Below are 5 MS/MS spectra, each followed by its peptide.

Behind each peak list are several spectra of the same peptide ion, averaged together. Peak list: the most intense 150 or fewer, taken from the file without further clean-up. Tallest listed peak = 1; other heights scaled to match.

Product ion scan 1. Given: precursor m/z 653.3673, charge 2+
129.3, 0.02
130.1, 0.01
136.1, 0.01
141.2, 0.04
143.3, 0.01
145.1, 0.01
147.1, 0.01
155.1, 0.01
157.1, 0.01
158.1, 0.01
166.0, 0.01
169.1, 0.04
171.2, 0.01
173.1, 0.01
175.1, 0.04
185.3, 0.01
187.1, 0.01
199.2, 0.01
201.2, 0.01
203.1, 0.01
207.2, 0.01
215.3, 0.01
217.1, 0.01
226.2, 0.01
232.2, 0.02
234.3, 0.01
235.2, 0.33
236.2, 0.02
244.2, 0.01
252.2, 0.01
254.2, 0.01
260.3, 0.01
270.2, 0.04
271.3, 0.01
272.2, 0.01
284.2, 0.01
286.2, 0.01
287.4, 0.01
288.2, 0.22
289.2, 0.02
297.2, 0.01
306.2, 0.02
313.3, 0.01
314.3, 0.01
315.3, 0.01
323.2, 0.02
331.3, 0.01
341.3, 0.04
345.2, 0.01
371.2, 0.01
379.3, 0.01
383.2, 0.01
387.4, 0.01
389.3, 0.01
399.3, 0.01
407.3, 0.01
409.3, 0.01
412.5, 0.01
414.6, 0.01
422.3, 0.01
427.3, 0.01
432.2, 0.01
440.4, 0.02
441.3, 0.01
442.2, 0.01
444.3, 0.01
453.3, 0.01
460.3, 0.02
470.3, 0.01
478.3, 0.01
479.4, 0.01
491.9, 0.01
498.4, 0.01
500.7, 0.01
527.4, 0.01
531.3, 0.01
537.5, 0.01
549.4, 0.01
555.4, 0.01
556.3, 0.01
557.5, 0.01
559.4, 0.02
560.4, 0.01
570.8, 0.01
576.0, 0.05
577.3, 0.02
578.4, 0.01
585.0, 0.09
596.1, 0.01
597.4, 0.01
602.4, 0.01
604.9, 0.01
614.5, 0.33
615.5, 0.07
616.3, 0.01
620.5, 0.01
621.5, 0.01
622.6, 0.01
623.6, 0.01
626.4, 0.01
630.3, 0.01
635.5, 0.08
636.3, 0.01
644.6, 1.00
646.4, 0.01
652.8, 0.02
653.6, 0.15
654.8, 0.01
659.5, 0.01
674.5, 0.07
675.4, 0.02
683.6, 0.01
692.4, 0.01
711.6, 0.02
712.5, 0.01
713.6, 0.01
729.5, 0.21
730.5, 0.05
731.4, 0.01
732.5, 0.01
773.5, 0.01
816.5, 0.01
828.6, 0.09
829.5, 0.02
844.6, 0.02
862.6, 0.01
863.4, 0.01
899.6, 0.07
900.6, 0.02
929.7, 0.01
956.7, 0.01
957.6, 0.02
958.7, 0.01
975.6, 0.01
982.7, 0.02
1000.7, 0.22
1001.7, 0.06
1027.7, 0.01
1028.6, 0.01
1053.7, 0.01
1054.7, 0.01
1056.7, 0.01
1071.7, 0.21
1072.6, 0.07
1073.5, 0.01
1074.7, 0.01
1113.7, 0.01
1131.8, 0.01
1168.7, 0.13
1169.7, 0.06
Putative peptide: HPATAVN[+0.9840]GLLVGR
Posterior probability: 0.99
Assigned peaks:
| m/z | ion |
|---|---|
| 644.6 | prec-H2O++ |
| 614.5 | y6 |
| 235.2 | b2 |
| 1000.7 | y10 |
| 288.2 | b3-H2O |
| 729.5 | y7 |
| 1071.7 | y11 |
| 1168.7 | y12 |
| 828.6 | y8 |
| 585.0 | y12++ |
| 1072.6 | y11 isotope |
| 615.5 | y6 isotope |
| 899.6 | y9 |
| 674.5 | b7-H2O |
| 1001.7 | y10 isotope |
| 1169.7 | y12 isotope |
| 576.0 | y12-H2O++ |
| 730.5 | y7 isotope |
| 175.1 | y1 |
| 900.6 | y9 isotope |
| 957.6 | b10-H2O |
| 829.5 | y8 isotope |
| 232.2 | y2 |
| 958.7 | b10-H2O isotope |

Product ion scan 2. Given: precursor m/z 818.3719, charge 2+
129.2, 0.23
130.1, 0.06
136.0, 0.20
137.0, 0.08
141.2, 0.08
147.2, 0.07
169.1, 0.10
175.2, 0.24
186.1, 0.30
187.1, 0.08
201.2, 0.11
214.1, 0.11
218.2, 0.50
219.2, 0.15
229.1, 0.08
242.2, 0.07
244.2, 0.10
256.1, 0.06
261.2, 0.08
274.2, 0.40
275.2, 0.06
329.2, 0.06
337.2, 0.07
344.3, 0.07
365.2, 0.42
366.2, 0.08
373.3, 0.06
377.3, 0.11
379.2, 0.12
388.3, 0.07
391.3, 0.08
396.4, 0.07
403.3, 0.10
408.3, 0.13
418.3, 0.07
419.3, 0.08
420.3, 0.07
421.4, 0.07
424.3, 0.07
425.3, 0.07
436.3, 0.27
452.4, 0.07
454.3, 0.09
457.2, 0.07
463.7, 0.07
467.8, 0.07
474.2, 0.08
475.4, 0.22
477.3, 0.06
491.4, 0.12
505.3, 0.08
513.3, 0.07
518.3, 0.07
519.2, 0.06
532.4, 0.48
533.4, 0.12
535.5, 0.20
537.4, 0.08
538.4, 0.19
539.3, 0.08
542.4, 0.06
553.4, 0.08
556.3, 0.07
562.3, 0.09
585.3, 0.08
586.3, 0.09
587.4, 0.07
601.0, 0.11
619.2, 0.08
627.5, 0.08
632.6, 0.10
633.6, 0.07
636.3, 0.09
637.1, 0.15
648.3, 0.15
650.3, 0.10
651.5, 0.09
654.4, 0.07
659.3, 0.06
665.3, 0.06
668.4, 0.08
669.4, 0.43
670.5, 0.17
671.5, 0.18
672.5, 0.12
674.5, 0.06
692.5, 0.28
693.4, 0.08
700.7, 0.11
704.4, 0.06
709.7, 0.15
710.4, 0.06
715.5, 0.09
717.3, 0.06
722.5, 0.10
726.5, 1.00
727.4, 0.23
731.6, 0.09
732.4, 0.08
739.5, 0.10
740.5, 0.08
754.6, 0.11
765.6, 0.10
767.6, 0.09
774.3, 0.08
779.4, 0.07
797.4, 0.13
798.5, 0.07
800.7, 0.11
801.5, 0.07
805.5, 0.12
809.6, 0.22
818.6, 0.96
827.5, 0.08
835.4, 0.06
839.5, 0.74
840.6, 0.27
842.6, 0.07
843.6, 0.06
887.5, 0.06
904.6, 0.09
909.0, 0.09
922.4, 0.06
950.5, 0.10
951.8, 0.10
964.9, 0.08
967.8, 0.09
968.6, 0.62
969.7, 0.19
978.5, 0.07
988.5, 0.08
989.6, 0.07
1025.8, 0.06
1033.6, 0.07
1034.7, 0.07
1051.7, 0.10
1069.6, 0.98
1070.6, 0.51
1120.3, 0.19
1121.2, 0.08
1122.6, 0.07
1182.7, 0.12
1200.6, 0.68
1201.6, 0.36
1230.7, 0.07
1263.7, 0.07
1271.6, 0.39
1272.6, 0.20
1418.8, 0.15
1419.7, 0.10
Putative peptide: GC[+57.0215]FAMTELGHGSNVR
Posterior probability: 0.99
Assigned peaks:
| m/z | ion |
|---|---|
| 726.5 | y7 |
| 1069.6 | y10 |
| 839.5 | y8 |
| 1200.6 | y11 |
| 968.6 | y9 |
| 1070.6 | y10 isotope |
| 218.2 | b2 |
| 532.4 | y5 |
| 669.4 | y6 |
| 365.2 | b3 |
| 274.2 | y2 |
| 1271.6 | y12 |
| 1201.6 | y11 isotope |
| 436.3 | b4 |
| 840.6 | y8 isotope |
| 175.2 | y1 |
| 727.4 | y7 isotope |
| 809.6 | prec-H2O++ |
| 475.4 | y4 |
| 535.5 | y10++ |
| 1272.6 | y12 isotope |
| 969.7 | y9 isotope |
| 670.5 | y6 isotope |
| 1418.8 | y13 |
| 797.4 | b7 |
| 408.3 | a4 |
| 1182.7 | y11-H2O |
| 533.4 | y5 isotope |
| 601.0 | y11++ |
| 1419.7 | y13 isotope |
| 650.3 | b6-H2O |
| 731.6 | b14++ |
| 366.2 | b3 isotope |
| 668.4 | b6 |
| 388.3 | y3 |
| 337.2 | a3 |
| 779.4 | b7-H2O |
| 1230.7 | b12-H2O |
| 798.5 | b7 isotope |
| 418.3 | b4-H2O |

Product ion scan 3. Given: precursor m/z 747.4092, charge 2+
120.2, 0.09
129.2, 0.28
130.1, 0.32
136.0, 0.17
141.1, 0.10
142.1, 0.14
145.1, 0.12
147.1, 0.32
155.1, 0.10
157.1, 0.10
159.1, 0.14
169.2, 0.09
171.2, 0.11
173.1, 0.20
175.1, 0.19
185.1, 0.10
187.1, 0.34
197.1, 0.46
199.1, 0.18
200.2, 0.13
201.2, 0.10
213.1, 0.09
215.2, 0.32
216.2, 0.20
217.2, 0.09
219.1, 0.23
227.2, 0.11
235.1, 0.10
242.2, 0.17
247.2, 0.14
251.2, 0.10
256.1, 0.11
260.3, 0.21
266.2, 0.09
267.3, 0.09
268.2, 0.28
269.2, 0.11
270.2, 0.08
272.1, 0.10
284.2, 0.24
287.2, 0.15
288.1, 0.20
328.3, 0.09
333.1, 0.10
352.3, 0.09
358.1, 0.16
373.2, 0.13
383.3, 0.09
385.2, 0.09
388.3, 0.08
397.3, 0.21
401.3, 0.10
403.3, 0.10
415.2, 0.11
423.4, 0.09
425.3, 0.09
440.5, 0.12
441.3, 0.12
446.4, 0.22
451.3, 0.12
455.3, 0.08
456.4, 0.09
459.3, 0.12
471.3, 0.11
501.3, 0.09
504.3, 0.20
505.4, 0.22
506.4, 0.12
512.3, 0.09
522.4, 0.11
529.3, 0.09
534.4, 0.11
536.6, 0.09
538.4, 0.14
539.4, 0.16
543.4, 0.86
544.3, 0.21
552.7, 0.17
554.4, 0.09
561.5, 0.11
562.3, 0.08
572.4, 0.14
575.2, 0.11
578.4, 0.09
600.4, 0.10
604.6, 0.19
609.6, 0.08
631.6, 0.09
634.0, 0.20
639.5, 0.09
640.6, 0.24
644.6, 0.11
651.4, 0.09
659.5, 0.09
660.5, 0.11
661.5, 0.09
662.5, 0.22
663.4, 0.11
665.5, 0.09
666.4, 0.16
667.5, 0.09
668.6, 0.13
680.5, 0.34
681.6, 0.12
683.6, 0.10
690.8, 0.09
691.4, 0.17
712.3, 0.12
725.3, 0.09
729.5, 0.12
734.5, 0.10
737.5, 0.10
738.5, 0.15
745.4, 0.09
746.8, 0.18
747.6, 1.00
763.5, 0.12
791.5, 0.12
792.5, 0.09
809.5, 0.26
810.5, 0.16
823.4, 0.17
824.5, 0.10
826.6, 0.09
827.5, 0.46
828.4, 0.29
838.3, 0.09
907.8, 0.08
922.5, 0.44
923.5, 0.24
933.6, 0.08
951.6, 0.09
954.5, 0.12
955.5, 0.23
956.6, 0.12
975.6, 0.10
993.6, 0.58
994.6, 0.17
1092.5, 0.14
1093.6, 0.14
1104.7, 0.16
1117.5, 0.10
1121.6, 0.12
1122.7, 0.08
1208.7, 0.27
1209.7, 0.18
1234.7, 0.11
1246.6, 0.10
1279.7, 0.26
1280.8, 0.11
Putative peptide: ITASQALEHPWLK
Posterior probability: 0.99
Assigned peaks:
| m/z | ion |
|---|---|
| 543.4 | y4 |
| 993.6 | y8 |
| 197.1 | b2-H2O |
| 922.5 | y7 |
| 187.1 | a2 |
| 680.5 | y5 |
| 147.1 | y1 |
| 215.2 | b2 |
| 130.1 | y1-NH3 |
| 129.2 | y1-H2O |
| 268.2 | b3-H2O |
| 1208.7 | y10 |
| 809.5 | y6 |
| 1279.7 | y11 |
| 923.5 | y7 isotope |
| 446.4 | y3 |
| 544.3 | y4 isotope |
| 260.3 | y2 |
| 1209.7 | y10 isotope |
| 242.2 | y2-H2O |
| 994.6 | y8 isotope |
| 810.5 | y6 isotope |
| 738.5 | prec-H2O++ |
| 159.1 | immonium W |
| 572.4 | b6 |
| 373.2 | b4 |
| 1121.6 | y9 |
| 681.6 | y5 isotope |
| 1280.8 | y11 isotope |
| 1234.7 | b11 |
| 975.6 | y8-H2O |
| 501.3 | b5 |
| 951.6 | b9 |
| 1122.7 | y9 isotope |

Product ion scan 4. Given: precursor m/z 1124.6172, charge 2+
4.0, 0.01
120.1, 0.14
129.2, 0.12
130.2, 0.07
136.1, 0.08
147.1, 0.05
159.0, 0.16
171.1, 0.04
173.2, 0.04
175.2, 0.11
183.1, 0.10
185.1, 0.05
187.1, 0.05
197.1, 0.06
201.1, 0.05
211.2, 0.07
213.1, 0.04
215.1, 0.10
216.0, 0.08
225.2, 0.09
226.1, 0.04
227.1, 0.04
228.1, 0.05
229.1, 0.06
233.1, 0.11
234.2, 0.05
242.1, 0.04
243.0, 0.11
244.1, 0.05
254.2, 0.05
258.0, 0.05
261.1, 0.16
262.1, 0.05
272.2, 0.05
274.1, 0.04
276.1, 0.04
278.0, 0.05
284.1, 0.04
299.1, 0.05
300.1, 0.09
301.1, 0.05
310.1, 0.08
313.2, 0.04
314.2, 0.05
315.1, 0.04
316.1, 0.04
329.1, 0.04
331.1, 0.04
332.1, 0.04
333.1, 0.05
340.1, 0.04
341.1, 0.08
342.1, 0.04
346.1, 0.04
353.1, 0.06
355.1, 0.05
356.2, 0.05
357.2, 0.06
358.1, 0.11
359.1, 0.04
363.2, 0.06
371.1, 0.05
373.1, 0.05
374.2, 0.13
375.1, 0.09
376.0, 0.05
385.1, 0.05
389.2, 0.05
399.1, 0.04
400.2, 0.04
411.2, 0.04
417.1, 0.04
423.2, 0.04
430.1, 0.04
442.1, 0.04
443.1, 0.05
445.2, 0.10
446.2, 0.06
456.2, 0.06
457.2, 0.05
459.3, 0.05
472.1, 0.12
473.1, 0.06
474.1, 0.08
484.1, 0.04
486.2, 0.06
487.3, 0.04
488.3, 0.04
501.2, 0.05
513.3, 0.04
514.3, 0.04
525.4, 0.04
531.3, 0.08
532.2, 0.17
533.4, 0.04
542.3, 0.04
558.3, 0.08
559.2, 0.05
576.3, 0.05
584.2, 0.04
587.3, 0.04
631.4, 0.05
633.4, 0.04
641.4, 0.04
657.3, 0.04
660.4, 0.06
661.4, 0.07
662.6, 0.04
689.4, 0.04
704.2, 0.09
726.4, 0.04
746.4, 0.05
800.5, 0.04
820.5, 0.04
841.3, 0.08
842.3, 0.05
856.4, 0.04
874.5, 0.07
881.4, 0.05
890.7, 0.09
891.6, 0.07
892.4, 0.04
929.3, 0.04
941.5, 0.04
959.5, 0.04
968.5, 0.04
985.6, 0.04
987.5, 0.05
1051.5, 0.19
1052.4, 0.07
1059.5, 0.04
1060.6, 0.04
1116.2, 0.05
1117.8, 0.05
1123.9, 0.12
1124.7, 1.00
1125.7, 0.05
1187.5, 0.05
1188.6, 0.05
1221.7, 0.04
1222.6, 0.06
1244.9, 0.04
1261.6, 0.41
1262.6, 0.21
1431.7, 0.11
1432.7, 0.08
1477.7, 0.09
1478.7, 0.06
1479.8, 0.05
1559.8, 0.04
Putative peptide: FILLAMQGLPLPIHGDGSNVR
Posterior probability: 0.99
Assigned peaks:
| m/z | ion |
|---|---|
| 1261.6 | y12 |
| 1262.6 | y12 isotope |
| 1051.5 | y10 |
| 532.2 | y5 |
| 261.1 | b2 |
| 374.2 | b3 |
| 1431.7 | y14 |
| 243.0 | b2-H2O |
| 175.2 | y1 |
| 233.1 | a2 |
| 704.2 | y7 |
| 558.3 | b5 |
| 1432.7 | y14 isotope |
| 841.3 | y8 |
| 1052.4 | y10 isotope |
| 661.4 | a6 |
| 874.5 | b8 |
| 881.4 | y17++ |
| 631.4 | y12++ |
| 987.5 | b9 |
| 842.3 | y8 isotope |
| 459.3 | a4 |
| 356.2 | b3-H2O |
| 689.4 | b6 |
| 514.3 | y5-H2O |
| 274.1 | y2 |
| 959.5 | a9 |
| 1559.8 | y15 |
| 487.3 | b4 |
| 856.4 | b8-H2O |
| 800.5 | b7-NH3 |
| 533.4 | y5 isotope |

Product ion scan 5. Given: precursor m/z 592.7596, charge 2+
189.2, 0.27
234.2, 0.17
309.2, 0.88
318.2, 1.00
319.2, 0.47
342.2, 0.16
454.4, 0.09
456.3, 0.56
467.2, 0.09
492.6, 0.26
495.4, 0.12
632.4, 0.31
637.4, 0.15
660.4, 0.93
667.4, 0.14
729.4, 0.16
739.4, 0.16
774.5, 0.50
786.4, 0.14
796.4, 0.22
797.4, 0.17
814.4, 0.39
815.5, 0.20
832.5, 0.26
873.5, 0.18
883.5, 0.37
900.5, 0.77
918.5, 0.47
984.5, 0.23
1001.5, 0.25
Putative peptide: GHNFGFNGSTF
Posterior probability: 0.99
Assigned peaks:
| m/z | ion |
|---|---|
| 660.4 | b6 |
| 309.2 | b3 |
| 900.5 | b9-H2O |
| 456.3 | b4 |
| 774.5 | b7 |
| 918.5 | b9 |
| 814.4 | b8-NH3 |
| 1001.5 | b10-H2O |
| 815.5 | b8-NH3 isotope |
| 729.4 | y7 |
| 495.4 | b5-H2O |

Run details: The specimen is from Zea mays. Fragmented by HCD. Expect fragment mass errors of up to 0.5 m/z.